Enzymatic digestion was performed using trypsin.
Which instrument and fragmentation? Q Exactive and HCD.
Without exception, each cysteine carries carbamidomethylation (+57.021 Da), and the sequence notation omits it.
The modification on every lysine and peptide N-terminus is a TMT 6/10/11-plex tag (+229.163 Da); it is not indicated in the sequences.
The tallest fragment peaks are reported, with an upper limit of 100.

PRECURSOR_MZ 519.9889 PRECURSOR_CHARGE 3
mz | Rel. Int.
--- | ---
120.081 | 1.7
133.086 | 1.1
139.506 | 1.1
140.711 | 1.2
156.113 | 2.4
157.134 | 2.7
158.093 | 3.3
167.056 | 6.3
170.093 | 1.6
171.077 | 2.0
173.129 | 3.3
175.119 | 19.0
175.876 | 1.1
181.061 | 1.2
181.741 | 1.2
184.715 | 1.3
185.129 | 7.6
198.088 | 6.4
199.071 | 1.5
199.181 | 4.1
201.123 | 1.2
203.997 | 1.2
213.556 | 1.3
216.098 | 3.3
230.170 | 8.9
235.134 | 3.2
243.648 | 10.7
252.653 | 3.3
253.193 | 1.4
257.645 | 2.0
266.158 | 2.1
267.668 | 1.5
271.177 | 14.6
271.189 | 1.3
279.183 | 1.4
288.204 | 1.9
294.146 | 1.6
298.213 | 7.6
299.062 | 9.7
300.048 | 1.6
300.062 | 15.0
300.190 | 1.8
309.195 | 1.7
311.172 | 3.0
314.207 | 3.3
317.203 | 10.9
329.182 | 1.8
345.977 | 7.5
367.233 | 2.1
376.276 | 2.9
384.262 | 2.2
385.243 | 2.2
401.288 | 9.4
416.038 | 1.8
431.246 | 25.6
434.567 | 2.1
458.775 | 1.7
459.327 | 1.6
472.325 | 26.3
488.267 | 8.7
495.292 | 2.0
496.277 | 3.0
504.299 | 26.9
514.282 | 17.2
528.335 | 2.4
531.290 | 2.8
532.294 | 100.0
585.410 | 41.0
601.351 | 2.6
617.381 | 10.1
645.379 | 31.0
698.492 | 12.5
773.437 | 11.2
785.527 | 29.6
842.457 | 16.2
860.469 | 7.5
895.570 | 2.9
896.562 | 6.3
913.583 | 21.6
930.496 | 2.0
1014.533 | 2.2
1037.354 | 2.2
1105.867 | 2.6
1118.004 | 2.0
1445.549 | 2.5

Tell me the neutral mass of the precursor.
1556.945 Da, found by subtracting 1.00728 from the m/z and multiplying the difference by 3.

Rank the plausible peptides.
SNTIQSIIAIIR (0.99)

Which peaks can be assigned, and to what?
- 157.134: int IA-CO
- 158.093: y1-NH3
- 173.129: int SI-CO
- 175.119: y1
- 185.129: int IA
- 198.088: int NT-H2O
- 201.123: int SI
- 216.098: int NT
- 230.170: cleaved tag
- 271.177: y2-NH3
- 288.204: y2
- 298.213: int IIA
- 311.172: int NTI-H2O
- 314.207: int SII
- 317.203: b1
- 329.182: int NTI
- 384.262: y3-NH3
- 385.243: int SIIA
- 401.288: y3
- 431.246: b2
- 472.325: y4
- 504.299: a3
- 514.282: b3-H2O
- 532.294: b3
- 585.410: y5
- 617.381: a4
- 645.379: b4
- 698.492: y6
- 773.437: b5
- 785.527: y7
- 842.457: b6-H2O
- 860.469: b6
- 895.570: y8-H2O
- 896.562: y8-NH3
- 913.583: y8

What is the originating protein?
Guanine nucleotide-binding protein G(i) subunit alpha-3 (GNAI3, P08754), residues 75 to 86 (shared; other genes: 1).